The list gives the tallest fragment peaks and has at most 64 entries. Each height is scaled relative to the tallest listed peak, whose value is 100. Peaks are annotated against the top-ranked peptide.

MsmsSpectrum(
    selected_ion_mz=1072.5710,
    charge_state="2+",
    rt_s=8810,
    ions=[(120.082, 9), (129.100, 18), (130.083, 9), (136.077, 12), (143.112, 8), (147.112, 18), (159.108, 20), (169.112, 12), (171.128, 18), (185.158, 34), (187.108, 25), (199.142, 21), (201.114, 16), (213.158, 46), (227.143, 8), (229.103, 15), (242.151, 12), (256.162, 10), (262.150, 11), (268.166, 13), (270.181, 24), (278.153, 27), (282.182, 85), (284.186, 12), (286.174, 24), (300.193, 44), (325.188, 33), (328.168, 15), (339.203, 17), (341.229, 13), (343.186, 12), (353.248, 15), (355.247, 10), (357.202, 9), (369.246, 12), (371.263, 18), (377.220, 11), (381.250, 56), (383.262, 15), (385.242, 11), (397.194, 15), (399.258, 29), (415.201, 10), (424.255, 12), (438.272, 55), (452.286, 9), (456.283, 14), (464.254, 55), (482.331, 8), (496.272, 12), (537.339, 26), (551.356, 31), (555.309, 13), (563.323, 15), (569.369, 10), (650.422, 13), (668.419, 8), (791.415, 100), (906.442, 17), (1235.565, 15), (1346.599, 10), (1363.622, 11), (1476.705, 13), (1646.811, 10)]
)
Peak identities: 147.112 [y1 +K] | 278.153 [y2 +M] | 377.220 [y3 +V] | 464.254 [y4 +S] | 563.323 [y5 +V] | 791.415 [y7 +PM] | 906.442 [y8 +D] | 1235.565 [y11 +DDV] | 1363.622 [y12 +Q] | 1476.705 [y13 +L] | 1646.811 [y15 +GL] | 213.158 [b2 +VL] | 300.193 [b3 +S] | 399.258 [b4 +V] | 1346.599 [y12-NH3] | 282.182 [b3-H2O] | 381.250 [b4-H2O] | 537.339 [b6-H2O] | 650.422 [b7-H2O] | 371.263 [a4] | 187.108 [int SV] | 199.142 [int VV] | 242.151 [int LQ] | 268.166 [int SVV-H2O] | 270.181 [int VGL] | 286.174 [int SVV] | 328.168 [int PMV] | 383.262 [int VGLL] | 415.201 [int PMVS]
Possible sequences:
  VLSVVGLLQDDVDPMVSVMK 0.99
Calculated monoisotopic mass: 2143.1269 Da; Error: +0.3 ppm; Intensity explained: 59%; Bond coverage: 14 of 19; Residues whose order the peaks leave open: V1-L2, G6-L7, D10-V12, P14-M15

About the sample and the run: Material from Solanum tuberosum was analysed. Sample details: material: tuber tissue. The peptides result from digestion with trypsin. Acquisition was done on Q Exactive.